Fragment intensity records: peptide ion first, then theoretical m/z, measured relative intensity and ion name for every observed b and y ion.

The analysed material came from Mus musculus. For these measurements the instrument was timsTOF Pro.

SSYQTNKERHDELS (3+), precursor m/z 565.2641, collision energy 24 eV
338.135   39 [b3];
378.685   80 [y6²⁺];
466.193   58 [b4];
507.254   91 [y8²⁺];
564.276   60 [y9²⁺];
600.262   39 [y5];
614.799   50 [y10²⁺];
673.808   38 [b11²⁺];
678.829   68 [y11²⁺];
681.284   33 [b6];
738.329   100 [b12²⁺];
756.363   30 [y6];
760.360   85 [y12²⁺];
794.871   56 [b13²⁺];
803.876   39 [y13²⁺];
809.379   19 [b7];
885.406   8 [y7]

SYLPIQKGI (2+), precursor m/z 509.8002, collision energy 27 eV
317.218   100 [y3];
364.187   84 [b3];
445.277   72 [y4];
558.361   54 [y5];
655.414   84 [y6];
768.498   28 [y7];
830.477   66 [b7];
887.499   10 [b8]

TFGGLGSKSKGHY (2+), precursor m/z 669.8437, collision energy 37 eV
306.145   44 [b3];
319.140   13 [y2];
363.166   17 [b4];
376.162   27 [y3];
476.250   22 [b5];
504.257   54 [y4];
591.289   28 [y5];
719.383   17 [y6];
748.399   30 [b8];
806.416   60 [y7];
835.431   23 [b9];
863.437   100 [y8];
976.521   28 [y9];
1020.547   30 [b11];
1033.542   5 [y10];
1090.564   58 [y11]

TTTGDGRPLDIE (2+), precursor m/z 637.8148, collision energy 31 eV
304.150   83 [b3];
376.171   62 [y3];
476.199   61 [b5];
489.255   33 [y4];
586.308   73 [y5];
689.321   93 [b7];
742.409   61 [y6];
786.374   38 [b8];
799.431   100 [y7];
899.458   62 [b9];
914.458   35 [y8];
971.479   77 [y9];
1014.485   88 [b10];
1072.527   83 [y10]

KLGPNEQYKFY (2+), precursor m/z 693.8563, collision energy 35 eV
329.150   62 [y2];
457.245   83 [y3];
620.308   49 [y4];
639.346   66 [b6];
748.366   72 [y5];
767.405   56 [b7];
930.468   69 [b8];
1058.563   34 [b9];
1088.505   100 [y8]

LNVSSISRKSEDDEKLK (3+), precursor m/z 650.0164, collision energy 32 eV
327.203   44 [b3];
429.246   61 [b8²⁺];
517.334   88 [y4];
614.351   23 [b6];
632.361   63 [y5];
658.844   52 [b12²⁺];
716.357   65 [b13²⁺];
724.391   79 [y12²⁺];
747.388   55 [y6];
767.907   80 [y13²⁺];
811.423   100 [y14²⁺];
860.957   76 [y15²⁺];
901.468   57 [b16²⁺];
917.979   63 [y16²⁺];
963.463   36 [y8]

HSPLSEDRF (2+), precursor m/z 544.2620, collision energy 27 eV
322.187   23 [y2];
437.214   26 [y3];
522.267   16 [b5];
651.310   12 [b6];
653.289   13 [y5];
766.337   27 [b7];
766.373   15 [y6];
863.426   100 [y7];
950.458   31 [y8]

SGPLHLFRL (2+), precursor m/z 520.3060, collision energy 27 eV
435.271   58 [y3];
492.257   65 [b5];
548.355   15 [y4];
605.341   100 [b6];
685.414   76 [y5];
752.409   71 [b7];
798.498   77 [y6];
895.551   62 [y7]

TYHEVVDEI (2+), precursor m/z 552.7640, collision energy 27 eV
376.171   27 [y3];
402.177   37 [b3];
475.240   28 [y4];
531.220   82 [b4];
574.308   28 [y5];
630.288   100 [b5];
729.357   71 [b6];
844.384   36 [b7];
973.426   63 [b8]

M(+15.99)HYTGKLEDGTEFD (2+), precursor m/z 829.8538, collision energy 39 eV
410.156   100 [y3];
448.165   55 [b3];
549.213   49 [b4];
568.225   48 [y5];
683.252   53 [y6];
734.329   68 [b6];
812.294   42 [y7];
847.413   23 [b7];
925.379   53 [y8];
976.456   36 [b8];
1053.474   25 [y9];
1091.483   41 [b9]

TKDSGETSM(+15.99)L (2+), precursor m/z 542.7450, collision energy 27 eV
345.177   52 [b3];
366.169   81 [y3];
432.209   93 [b4];
467.217   60 [y4];
489.230   58 [b5];
618.273   100 [b6];
653.281   43 [y6];
719.321   51 [b7];
740.313   19 [y7];
806.353   54 [b8];
855.340   52 [y8];
953.388   44 [b9];
983.435   35 [y9]

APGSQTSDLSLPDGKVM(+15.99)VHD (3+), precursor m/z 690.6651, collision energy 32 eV
441.209   65 [b5];
507.240   100 [y9²⁺];
517.208   29 [y4];
542.257   25 [b6];
563.782   62 [y10²⁺];
616.276   43 [y5];
629.289   74 [b7];
744.316   72 [b8];
744.371   40 [y6];
801.392   29 [y7];
850.912   45 [b17²⁺];
879.422   61 [y16²⁺];
916.419   45 [y8];
922.938   48 [y17²⁺];
944.432   23 [b10];
951.449   76 [y18²⁺];
1013.472   55 [y9];
1057.516   65 [b11]